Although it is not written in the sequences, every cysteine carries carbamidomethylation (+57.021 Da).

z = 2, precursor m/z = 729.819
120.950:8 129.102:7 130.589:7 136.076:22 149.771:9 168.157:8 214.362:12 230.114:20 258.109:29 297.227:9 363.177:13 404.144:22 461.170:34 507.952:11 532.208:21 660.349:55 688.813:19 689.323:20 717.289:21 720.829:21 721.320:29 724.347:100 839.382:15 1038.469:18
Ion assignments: y6 724.347; y7 839.382; y10 1038.469; b2 258.109; y6-CH4SO 660.349; b3-NH3 404.144; b4-NH3 461.170; b5-NH3 532.208; b7-H2O 717.289; a2 230.114; parent-H2O++ 720.829; parent-NH3++ 721.320; imm. Y 136.076
Sequences that fit:
1. QEYGAADPGFTM[Oxidation]R (90%)
Mods: oxidation on M12 | Monoisotopic mass: 1457.6245 Da | Explained intensity: 77% | From protein: Leucine-rich repeat and calponin homology domain-containing protein 2 (LRCH2, Q5VUJ6) | Position in protein: 624-636 | Precursor neutral mass: 1457.623 Da | Order not shown by the fragments: Q1-E2, G4-A6, P8-R13

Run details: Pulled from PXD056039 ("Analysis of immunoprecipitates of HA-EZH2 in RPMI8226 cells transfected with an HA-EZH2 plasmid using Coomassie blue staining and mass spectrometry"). The sample was obtained from Homo sapiens. The study seeks proteins that interact with EZH2 in the multiple myeloma cell line RPMI8226. Cells transfected with HA-tagged EZH2 were immunoprecipitated with an anti-HA antibody, the precipitate separated by SDS-PAGE, and stained bands analysed by LC-MS/MS; the two runs appear to be search results for bands containing EZH2 and AP2alpha. Sample details: strain: RPMI8226; material: myeloma cell line immunoprecipitate; genotype: transfected with HA-EZH2 plasmid; treatment: anti-HA immunoprecipitation (bait HA-EZH2); extract: anti-HA immunoprecipitate, SDS-PAGE gel band, trypsin digest. Digestion was done with trypsin. Mass spectrometer LTQ Orbitrap, fragmentation HCD.